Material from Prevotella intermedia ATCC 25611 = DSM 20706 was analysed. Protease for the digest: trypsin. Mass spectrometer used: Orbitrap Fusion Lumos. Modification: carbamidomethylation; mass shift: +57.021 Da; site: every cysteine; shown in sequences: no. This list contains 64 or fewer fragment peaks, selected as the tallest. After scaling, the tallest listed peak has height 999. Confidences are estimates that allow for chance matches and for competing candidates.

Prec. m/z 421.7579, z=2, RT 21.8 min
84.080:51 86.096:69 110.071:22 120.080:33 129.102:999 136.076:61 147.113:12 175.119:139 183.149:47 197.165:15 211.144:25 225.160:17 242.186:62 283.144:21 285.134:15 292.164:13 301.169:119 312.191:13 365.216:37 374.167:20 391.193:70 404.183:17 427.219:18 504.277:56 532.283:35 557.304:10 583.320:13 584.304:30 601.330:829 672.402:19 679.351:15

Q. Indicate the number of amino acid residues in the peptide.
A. Its length is 7 residues.

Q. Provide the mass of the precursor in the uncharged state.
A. Computed: 841.501 Da. Method: (m/z − 1.00728) × 2.

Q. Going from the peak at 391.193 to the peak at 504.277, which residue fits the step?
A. Taking the difference yields 113.084, in agreement with leucine or isoleucine (L/I), residue mass 113.084.

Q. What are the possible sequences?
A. LKPLTDR
How sure: 0.99
Next best: none

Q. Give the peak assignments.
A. {"175.119": "y1", "391.193": "y3", "504.277": "y4", "601.330": "y5", "301.169": "y5²⁺", "365.216": "y6²⁺", "242.186": "b2", "374.167": "y3-NH3", "583.320": "y5-H2O", "584.304": "y5-NH3", "292.164": "y5-H2O²⁺", "225.160": "b2-NH3", "183.149": "PL-CO internal", "211.144": "PL internal", "312.191": "PLT internal", "427.219": "PLTD internal", "84.080": "K-NH3 immonium", "86.096": "L/I immonium"}

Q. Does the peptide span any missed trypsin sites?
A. Zero.

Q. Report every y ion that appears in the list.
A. y1, y3, y4, y5 and y6.

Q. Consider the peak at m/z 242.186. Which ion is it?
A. The m/z 242.186 peak is b2, meaning the first 2 residues (LK), charge 1+.

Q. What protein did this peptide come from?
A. Mannose-1-phosphate guanyltransferase (CUC04_01420, A0A2G9IEI0), residues 14 to 20; it is shared, with other genes numbering 13.